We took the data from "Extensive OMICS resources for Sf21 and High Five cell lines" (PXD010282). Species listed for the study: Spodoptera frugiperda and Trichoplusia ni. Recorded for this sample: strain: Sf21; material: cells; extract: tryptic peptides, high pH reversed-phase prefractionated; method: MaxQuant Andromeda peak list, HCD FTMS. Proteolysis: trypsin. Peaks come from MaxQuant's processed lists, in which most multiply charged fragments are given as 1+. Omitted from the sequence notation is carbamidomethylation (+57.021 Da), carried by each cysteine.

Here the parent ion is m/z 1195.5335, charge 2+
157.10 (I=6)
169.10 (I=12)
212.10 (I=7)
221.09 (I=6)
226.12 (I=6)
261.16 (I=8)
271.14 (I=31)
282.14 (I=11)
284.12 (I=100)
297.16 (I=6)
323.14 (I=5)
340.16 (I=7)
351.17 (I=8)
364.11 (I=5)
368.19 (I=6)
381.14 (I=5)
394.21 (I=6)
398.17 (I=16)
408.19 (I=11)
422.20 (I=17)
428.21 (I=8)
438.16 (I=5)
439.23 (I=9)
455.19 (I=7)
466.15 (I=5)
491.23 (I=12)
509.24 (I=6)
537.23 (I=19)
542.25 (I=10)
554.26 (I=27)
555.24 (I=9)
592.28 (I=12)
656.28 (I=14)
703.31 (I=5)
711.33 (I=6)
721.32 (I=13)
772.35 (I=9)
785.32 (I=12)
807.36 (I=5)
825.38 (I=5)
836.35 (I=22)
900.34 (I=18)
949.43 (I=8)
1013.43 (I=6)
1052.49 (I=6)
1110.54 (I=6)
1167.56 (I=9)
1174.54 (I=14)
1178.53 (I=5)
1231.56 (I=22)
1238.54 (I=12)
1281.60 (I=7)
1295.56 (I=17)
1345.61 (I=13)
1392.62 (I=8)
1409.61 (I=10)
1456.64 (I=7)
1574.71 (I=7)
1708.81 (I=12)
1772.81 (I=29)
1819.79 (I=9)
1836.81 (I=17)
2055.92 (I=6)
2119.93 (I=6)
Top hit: VGNPADPTTQNGPQIDETM(ox)M(ox)NK
Probability correct: 0.99
PTMs: oxidation on M19 and oxidation on M20; Elemental formula: C96H156N28O39S2; Mass error: -0.1 ppm; Explained intensity: 75%; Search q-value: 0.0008; From protein: SFRICE_015281 (SFRICE_015281, A0A2H1VZJ0); Observed mass: 2389.052 Da
Fragment matches:
- b2, 157.10
- y2, 261.16
- b3, 271.14
- int PAD, 284.12
- int GNPA, 340.16
- b4-NH3, 351.17
- b4, 368.19
- int NPAD, 398.17
- y3, 408.19
- b5-NH3, 422.20
- int PTTQ, 428.21
- b5, 439.23
- y4-CH4SO, 491.23
- b6-NH3, 537.23
- int PTTQN, 542.25
- b6, 554.26
- y5-CH4SO, 592.28
- y5, 656.28
- y6-CH4SO, 721.32
- y6, 785.32
- y7-CH4SO, 836.35
- y7, 900.34
- y8-CH4SO, 949.43
- y8, 1013.43
- y10-CH4SO, 1174.54
- b13-H2O, 1231.56
- y10, 1238.54
- y11, 1295.56
- y12-CH4SO, 1345.61
- y12, 1409.61
- y14-CH4SO, 1574.71
- y16-CH4SO, 1772.81
- y16-NH3, 1819.79
- y16, 1836.81
- y19-CH4SO, 2055.92
- y19, 2119.93